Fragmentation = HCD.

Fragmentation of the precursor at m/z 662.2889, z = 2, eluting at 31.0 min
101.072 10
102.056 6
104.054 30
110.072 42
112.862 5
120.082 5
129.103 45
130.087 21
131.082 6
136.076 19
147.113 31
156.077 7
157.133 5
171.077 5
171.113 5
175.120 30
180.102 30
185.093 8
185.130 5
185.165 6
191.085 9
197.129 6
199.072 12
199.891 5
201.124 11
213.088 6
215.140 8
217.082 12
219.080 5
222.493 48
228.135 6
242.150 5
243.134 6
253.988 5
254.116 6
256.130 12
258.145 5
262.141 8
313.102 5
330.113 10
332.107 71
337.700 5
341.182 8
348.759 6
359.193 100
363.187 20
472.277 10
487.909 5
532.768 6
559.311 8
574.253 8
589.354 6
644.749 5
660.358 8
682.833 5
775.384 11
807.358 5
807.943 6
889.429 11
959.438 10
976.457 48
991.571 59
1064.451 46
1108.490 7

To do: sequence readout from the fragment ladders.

With a charge of 2+, the precursor at m/z 662.2889 amounts to 1322.563 Da as a neutral molecule.

y ions, from the C-terminus, starting at water plus a proton (19.018):
y1 147.113: +128.095 = K
y2 262.141: +115.028 = D
y3 359.193: +97.052 = P
y4 472.277: +113.084 = L/I
y5 559.311: +87.034 = S
y6 660.358: +101.047 = T
y7 775.384: +115.026 = D
y8 889.429: +114.045 = N
y9 976.457: +87.028 = S
Delta (MH+ - last y): 347.11 = an open gap

Reading, N- to C-terminus: <347.11>SNDTSLPDK (unresolved stretches are given as masses). L is written for L/I.

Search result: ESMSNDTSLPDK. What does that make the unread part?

The gap of 347.11 is ESM, calculated 347.115.
Peptide mass: 1322.566 Da (calculated).

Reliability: confident
Peak assignments: a1 (102.056) | Imm-M (104.054) | y1-H2O (129.103) | y1-NH3 (130.087) | y1 (147.113) | b2-H2O (199.072) | b2 (217.082) | y2 (262.141) | b3-H2O (330.113) | y3-H2O (341.182) | y3 (359.193) | y4 (472.277) | y5 (559.311) | y6 (660.358) | y7 (775.384) | y8 (889.429) | y9-NH3 (959.438) | y9 (976.457)